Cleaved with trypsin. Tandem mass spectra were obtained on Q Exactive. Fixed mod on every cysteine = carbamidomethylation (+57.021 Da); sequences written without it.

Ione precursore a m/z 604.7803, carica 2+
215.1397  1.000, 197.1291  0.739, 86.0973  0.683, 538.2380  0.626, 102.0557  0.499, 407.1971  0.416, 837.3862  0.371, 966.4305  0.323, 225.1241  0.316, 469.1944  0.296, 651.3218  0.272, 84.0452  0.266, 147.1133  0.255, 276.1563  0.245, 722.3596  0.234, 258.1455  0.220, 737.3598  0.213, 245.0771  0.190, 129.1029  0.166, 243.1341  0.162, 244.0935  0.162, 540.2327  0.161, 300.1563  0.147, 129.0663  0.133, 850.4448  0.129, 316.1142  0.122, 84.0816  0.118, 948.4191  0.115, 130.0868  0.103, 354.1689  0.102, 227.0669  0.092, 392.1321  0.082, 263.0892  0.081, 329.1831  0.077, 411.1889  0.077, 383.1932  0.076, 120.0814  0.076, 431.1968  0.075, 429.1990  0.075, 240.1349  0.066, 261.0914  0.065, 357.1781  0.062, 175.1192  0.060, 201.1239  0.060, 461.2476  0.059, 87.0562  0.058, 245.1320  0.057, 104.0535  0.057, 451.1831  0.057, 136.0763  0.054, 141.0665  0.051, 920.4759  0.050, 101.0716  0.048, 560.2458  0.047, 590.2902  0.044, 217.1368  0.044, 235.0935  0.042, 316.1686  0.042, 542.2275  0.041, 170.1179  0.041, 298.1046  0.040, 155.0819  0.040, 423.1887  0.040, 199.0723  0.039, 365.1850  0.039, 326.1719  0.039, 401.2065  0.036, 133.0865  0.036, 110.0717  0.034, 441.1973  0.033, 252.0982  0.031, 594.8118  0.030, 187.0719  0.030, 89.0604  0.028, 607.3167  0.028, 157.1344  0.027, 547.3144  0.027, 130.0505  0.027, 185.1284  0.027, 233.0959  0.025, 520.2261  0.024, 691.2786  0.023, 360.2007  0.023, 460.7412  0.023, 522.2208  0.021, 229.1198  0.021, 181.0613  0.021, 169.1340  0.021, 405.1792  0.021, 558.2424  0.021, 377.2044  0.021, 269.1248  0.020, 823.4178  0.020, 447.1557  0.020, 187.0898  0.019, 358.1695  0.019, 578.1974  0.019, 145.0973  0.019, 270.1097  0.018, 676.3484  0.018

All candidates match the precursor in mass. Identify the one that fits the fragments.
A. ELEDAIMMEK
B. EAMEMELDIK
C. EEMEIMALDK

A, namely ELEDAIMMEK. The b and y ions that match come to 10 for A, 1 for B and 1 for C.

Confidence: near certain, 99%
What each peak is: 84.0452 imm(E-H2O), 84.0816 imm(K-NH3), 86.0973 imm(L/I), 102.0557 a1, 104.0535 imm(M), 129.1029 y1-H2O, 130.0868 y1-NH3, 147.1133 y1, 157.1344 AI-CO internal, 185.1284 AI internal, 187.0719 DA internal, 215.1397 a2, 217.1368 IM-CO internal, 225.1241 b2-H2O, 227.0669 ED-H2O internal, 233.0959 ME-CO internal, 235.0935 MM-CO internal, 243.1341 b2, 245.0771 ED internal, 245.1320 IM internal, 258.1455 y2-H2O, 261.0914 ME internal, 263.0892 MM internal, 276.1563 y2, 298.1046 EDA-H2O internal, 300.1563 DAI internal, 316.1142 EDA internal, 316.1686 AIM internal, 354.1689 b3-H2O, 392.1321 MME internal, 407.1971 y3, 429.1990 LEDA internal, 431.1968 DAIM internal, 469.1944 b4-H2O, 520.2261 y4-H2O, 538.2380 y4, 540.2327 b5-H2O, 558.2424 b5, 651.3218 y5, 722.3596 y6, 837.3862 y7, 948.4191 y8-H2O, 966.4305 y8
Likely co-fragmented peptide: ATNPFEGITEK [z=2] - 377.2044 y3, 547.3144 y5, 676.3484 y6, 823.4178 y7, 920.4759 y8